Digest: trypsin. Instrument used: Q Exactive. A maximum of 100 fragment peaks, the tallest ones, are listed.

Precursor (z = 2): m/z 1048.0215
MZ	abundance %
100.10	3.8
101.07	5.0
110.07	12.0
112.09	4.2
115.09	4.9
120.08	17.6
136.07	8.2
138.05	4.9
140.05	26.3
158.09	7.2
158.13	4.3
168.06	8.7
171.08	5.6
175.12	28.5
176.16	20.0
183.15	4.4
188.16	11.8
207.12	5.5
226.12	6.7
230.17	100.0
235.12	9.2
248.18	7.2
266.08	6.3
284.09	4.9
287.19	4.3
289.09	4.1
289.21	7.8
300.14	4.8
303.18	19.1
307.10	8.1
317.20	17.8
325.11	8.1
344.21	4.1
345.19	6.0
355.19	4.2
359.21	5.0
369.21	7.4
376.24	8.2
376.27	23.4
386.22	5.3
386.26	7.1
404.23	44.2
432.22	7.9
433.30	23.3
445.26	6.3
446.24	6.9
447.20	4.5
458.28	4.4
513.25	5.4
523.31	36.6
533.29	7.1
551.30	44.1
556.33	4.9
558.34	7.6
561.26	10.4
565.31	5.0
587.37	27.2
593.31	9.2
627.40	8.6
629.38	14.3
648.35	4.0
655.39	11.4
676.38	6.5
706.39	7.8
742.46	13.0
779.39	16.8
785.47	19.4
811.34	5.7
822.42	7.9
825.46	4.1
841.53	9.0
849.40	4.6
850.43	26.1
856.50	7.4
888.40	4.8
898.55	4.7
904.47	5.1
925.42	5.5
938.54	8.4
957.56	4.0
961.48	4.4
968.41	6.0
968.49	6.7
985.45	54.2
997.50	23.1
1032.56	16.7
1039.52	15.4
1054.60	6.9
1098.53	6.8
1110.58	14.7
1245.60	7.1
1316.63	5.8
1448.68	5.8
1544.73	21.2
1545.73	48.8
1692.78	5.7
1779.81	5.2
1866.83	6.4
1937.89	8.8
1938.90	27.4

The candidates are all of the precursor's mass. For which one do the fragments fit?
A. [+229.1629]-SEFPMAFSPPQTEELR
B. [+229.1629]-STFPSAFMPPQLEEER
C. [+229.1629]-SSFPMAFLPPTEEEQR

Choice C, [+229.1629]-SSFPMAFLPPTEEEQR.

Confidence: 99%
What each peak is:
whole tag	230.17
y8	985.45
b2	404.23
b3	551.30
a3	523.31
y1	175.12
b6	850.43
b7	997.50
y13	1544.73
y2	303.18
b1	317.20
immonium F	120.08
b5	779.39
b8	1110.58
y4	561.26
a2	376.24
y3	432.22
a1	289.21
y1-NH3	158.09
b3-H2O	533.29
y10	1245.60
y9	1098.53
b2-H2O	386.22
immonium Q	101.07
int PMA	300.14
y7	888.40
int FPMA	447.20
immonium R-NH3	112.09
b4	648.35